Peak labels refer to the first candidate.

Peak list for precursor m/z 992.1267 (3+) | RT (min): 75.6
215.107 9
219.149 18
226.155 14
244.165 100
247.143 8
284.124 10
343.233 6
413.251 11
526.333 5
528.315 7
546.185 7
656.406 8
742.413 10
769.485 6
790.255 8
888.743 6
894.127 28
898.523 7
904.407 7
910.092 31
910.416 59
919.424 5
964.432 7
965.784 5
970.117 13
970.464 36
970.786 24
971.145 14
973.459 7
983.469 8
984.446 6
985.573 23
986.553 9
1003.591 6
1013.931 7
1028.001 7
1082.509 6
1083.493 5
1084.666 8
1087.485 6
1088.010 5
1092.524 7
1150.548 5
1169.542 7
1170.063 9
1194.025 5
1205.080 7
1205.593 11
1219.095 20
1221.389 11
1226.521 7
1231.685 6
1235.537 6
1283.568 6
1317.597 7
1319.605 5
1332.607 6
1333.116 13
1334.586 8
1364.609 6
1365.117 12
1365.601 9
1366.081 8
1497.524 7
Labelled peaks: {"y2": 244.165, "y3": 343.233, "y6": 528.315, "y7": 656.406, "y8": 769.485, "y9": 898.523, "y10": 985.573, "y12": 1231.685, "y26++": 1364.609, "b2": 247.143, "b26++": 1366.081, "y2-H2O": 226.155, "y21-NH3++": 1083.493, "y26-CH4SO++": 1332.607, "a2": 219.149, "p-CH4SO+++": 970.786, "PAD internal": 284.124, "PADM(ox)D internal": 546.185, "y26-CH4SO++ isotope": 1333.116, "y26++ isotope": 1365.117}
First choice: FVPADM(ox)DEDGATSDFEFVSEIKGGAVPK (very likely)
Mods: oxidation on M6
Precursor mass error: -0.2 ppm
Cleavages seen: 9 of 27
Protein match: Elongation factor G, mitochondrial (PEFG, D8LFY4)
Observed mass: 2973.358 Da
Stretches of unproven order: F1-V2, P3-E16, F17-V18, G23-A25, P27-K28

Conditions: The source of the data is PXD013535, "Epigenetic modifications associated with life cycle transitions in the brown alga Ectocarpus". Organism: Ectocarpus siliculosus. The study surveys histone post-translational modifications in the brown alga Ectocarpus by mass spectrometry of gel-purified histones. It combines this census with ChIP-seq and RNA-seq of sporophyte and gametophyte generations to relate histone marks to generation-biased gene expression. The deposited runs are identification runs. The sample: strain: Ec32; material: histones from isolated nuclei; extract: acid-extracted histones, SDS-PAGE gel band, protease digest. The proteins had been digested by trypsin. Instrument: Q Exactive HF-X, HCD.